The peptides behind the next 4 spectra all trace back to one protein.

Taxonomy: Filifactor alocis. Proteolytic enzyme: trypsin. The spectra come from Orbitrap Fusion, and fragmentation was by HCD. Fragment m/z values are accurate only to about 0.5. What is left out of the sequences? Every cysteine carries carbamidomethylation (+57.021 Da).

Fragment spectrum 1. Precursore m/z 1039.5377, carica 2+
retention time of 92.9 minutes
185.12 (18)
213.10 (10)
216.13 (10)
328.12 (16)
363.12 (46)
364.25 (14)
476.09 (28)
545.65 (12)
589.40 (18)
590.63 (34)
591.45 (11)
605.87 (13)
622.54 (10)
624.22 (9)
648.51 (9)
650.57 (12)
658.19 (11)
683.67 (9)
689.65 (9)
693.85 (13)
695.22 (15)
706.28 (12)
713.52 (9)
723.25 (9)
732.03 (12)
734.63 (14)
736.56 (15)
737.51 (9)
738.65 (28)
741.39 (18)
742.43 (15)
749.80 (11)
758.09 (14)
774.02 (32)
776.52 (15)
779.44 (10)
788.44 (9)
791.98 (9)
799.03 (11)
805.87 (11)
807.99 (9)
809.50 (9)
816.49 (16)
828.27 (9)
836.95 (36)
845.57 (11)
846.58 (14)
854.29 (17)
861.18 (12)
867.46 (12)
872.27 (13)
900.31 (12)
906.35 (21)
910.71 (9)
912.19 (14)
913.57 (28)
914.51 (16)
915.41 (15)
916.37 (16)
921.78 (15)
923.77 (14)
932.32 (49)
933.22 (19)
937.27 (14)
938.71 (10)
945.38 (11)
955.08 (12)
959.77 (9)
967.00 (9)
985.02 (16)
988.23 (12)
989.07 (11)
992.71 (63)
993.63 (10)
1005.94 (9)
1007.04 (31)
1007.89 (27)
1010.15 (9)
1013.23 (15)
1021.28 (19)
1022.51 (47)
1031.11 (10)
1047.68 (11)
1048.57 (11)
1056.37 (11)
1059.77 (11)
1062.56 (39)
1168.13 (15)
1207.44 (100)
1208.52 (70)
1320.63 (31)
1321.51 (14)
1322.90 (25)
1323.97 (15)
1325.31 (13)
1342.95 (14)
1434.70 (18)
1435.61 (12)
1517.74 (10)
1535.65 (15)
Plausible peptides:
1. VLDTNTNIGEDGLFLLSEK - 99%
Annotation: 185.12 [a2]; 213.10 [b2]; 328.12 [b3]; 363.12 [y3]; 364.25 [y3+i]; 476.09 [y4]; 589.40 [y5]; 758.09 [b7]; 854.29 [b8-NH3]; 906.35 [y8]; 1021.28 [y9]; 1207.44 [y11]; 1208.52 [y11+i]; 1320.63 [y12]; 1321.51 [y12+i]; 1434.70 [y13]; 1435.61 [y13+i]; 1535.65 [y14]

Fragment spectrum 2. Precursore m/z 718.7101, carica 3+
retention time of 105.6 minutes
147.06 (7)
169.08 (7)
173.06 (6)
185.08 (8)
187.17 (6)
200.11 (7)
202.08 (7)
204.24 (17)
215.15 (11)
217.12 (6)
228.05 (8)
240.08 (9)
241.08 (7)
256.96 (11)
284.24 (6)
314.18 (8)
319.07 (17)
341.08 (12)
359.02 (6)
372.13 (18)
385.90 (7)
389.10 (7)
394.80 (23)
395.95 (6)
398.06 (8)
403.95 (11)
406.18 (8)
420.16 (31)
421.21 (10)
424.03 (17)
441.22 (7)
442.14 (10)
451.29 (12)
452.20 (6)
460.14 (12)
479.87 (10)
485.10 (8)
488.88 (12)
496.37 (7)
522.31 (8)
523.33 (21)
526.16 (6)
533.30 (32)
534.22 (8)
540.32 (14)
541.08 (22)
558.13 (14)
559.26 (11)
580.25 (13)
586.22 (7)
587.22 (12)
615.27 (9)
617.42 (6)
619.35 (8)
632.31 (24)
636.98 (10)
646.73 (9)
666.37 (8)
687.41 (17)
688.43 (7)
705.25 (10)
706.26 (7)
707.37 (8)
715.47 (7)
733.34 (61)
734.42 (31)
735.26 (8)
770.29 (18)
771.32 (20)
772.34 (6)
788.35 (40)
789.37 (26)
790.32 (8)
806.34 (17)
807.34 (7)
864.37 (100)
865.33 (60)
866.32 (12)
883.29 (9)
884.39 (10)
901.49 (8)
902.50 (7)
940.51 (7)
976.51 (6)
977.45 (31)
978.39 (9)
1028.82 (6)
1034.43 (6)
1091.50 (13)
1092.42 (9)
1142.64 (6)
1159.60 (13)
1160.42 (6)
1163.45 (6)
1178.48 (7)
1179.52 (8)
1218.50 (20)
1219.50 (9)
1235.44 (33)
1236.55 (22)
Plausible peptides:
1. QQTTVFTIGSNIMTVITDGK - 99%
Annotation: 147.06 [y1]; 240.08 [b2-NH3]; 256.96 [b2]; 319.07 [y3]; 341.08 [b3-NH3]; 420.16 [y4]; 421.21 [y4+i]; 441.22 [b4-H2O]; 442.14 [b4-NH3]; 523.33 [b10-H2O(2+)]; 533.30 [y5]; 534.22 [y5+i]; 558.13 [b5]; 580.25 [b11-H2O(2+)]; 615.27 [y6-NH3]; 632.31 [y6]; 636.98 [b12-H2O(2+)]; 705.25 [b6]; 733.34 [y7]; 734.42 [y7+i]; 788.35 [b7-H2O]; 789.37 [b7-H2O+i]; 806.34 [b7]; 807.34 [b7+i]; 864.37 [y8]; 865.33 [y8+i]; 901.49 [b8-H2O]; 976.51 [b9]; 977.45 [y9]; 978.39 [y9+i]; 1091.50 [y10]; 1092.42 [y10+i]; 1178.48 [y11]; 1218.50 [y12-NH3]; 1219.50 [y12-NH3+i]; 1235.44 [y12]; 1236.55 [y12+i]

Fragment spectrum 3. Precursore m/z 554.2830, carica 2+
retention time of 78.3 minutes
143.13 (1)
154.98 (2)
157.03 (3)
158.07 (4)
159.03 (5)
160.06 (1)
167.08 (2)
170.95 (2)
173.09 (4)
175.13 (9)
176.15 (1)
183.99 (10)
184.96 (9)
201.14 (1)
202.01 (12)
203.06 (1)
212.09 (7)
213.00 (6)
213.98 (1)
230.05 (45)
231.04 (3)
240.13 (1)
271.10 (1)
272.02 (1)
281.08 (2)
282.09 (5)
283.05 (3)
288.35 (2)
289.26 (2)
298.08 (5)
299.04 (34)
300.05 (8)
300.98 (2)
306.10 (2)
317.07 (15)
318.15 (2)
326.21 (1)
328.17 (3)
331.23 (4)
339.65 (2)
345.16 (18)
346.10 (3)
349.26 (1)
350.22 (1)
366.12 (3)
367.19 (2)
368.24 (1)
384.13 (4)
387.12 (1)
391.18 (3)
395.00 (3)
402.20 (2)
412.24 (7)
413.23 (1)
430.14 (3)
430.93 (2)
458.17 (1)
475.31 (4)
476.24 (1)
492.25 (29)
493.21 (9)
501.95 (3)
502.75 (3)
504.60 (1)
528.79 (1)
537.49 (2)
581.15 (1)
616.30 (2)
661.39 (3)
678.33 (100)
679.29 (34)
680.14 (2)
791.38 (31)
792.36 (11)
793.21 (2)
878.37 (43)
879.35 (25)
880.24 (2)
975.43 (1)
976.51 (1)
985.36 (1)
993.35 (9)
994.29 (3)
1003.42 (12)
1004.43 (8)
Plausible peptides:
1. NDSIWFGIR - 99%
Annotation: 157.03 [y1-H2O]; 158.07 [y1-NH3]; 159.03 [immonium W]; 175.13 [y1]; 202.01 [a2]; 212.09 [b2-H2O]; 230.05 [b2]; 299.04 [b3-H2O]; 317.07 [b3]; 328.17 [y3-NH3]; 339.65 [y5(2+)]; 345.16 [y3]; 412.24 [b4-H2O]; 413.23 [b4-H2O+i]; 430.14 [b4]; 475.31 [y4-NH3]; 476.24 [y4-NH3+i]; 492.25 [y4]; 493.21 [y4+i]; 661.39 [y5-NH3]; 678.33 [y5]; 679.29 [y5+i]; 791.38 [y6]; 792.36 [y6+i]; 878.37 [y7]; 879.35 [y7+i]; 993.35 [y8]; 994.29 [y8+i]

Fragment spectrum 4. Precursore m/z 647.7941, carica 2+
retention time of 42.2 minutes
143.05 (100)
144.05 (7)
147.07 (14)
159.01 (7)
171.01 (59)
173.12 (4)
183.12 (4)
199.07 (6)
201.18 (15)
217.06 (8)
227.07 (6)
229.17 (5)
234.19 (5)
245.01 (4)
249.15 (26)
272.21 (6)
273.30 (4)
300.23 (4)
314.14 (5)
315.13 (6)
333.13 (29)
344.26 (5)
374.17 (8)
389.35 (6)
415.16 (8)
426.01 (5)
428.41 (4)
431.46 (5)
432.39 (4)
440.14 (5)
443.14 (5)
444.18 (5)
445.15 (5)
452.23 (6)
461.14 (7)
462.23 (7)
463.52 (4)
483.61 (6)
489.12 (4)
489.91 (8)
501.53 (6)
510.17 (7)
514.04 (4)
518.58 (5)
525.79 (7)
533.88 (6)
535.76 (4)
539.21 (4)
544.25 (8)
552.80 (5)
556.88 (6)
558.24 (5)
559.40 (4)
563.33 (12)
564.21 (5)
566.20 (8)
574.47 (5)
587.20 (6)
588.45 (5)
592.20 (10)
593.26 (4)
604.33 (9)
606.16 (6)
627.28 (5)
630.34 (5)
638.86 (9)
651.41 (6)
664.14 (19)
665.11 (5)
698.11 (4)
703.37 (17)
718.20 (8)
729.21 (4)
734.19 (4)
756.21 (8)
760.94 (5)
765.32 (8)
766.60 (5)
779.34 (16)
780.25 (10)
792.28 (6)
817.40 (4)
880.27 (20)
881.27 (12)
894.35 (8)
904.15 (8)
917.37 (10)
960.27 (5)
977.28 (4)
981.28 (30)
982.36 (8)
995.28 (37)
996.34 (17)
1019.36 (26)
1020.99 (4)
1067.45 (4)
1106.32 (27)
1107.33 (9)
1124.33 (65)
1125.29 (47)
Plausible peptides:
1. AVEDTDTTEWK - 99%
Annotation: 143.05 [a2]; 147.07 [y1]; 159.01 [immonium W]; 171.01 [b2]; 272.21 [a3]; 315.13 [y2-H2O]; 333.13 [y2]; 415.16 [b4]; 445.15 [y3-NH3]; 462.23 [y3]; 563.33 [y4]; 564.21 [y4+i]; 638.86 [p-H2O(2+)]; 664.14 [y5]; 665.11 [y5+i]; 779.34 [y6]; 780.25 [y6+i]; 880.27 [y7]; 881.27 [y7+i]; 977.28 [y8-H2O]; 995.28 [y8]; 996.34 [y8+i]; 1106.32 [y9-H2O]; 1107.33 [y9-H2O+i]; 1124.33 [y9]; 1125.29 [y9+i]

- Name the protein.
  Repeat protein (HMPREF0389_01703, E8RKA3).

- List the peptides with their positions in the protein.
  NDSIWFGIR (56-64), VLDTNTNIGEDGLFLLSEK (79-97), AVEDTDTTEWK (274-284), QQTTVFTIGSNIMTVITDGK (948-967).

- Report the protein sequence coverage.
  Coverage by residue: 59 of 1083 (5%).